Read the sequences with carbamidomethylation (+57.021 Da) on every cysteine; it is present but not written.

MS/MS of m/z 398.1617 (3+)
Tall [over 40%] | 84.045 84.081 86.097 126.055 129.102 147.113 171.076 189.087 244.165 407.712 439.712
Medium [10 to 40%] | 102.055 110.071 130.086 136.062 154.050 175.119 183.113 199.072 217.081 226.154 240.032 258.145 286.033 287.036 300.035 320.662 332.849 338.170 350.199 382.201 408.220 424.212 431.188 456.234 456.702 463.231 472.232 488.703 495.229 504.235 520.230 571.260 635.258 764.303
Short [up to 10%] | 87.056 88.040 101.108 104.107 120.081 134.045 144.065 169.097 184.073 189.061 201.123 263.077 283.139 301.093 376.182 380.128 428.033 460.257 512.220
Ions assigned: 147.113 [y1 +K], 244.165 [y2 +P], 431.188 [y6^2+], 488.703 [y7^2+ +D], 217.081 [b2 +SE], 129.102 [y1-H2O], 130.086 [y1-NH3], 226.154 [y2-H2O], 460.257 [y4-H3PO4], 382.201 [y6-H3PO4^2+], 439.712 [y7-H3PO4^2+], 456.702 [y7-CH4SO^2+], 504.235 [y8-H3PO4^2+], 199.072 [b2-H2O], 764.303 [b6-H2O], 189.087 [a2], 84.045 [Imm-E-H2O], 84.081 [Imm-K-NH3], 88.040 [Imm-D], 101.108 [Imm-K], 102.055 [Imm-E], 120.081 [Imm-F]
Assignment: SEDM(+15.99)RFS(+79.97)PK - 99%
Calculated mass: 1191.4631 Da
Precursor error: +0.1 ppm
Intensity explained: 49%
Bonds covered: 4 of 8
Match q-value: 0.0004
Residues the ladder does not order: S1-E2, M4-S7

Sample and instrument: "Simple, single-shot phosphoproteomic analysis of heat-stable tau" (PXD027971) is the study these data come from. Species in the dataset: Macaca mulatta and Rattus norvegicus. The sample: material: dorsolateral prefrontal cortex; time: 15.5 years of age; age group: young; extract: heat-stable fraction, TiO2 phosphopeptide enrichment. Protease used: trypsin. Instrument | Q Exactive.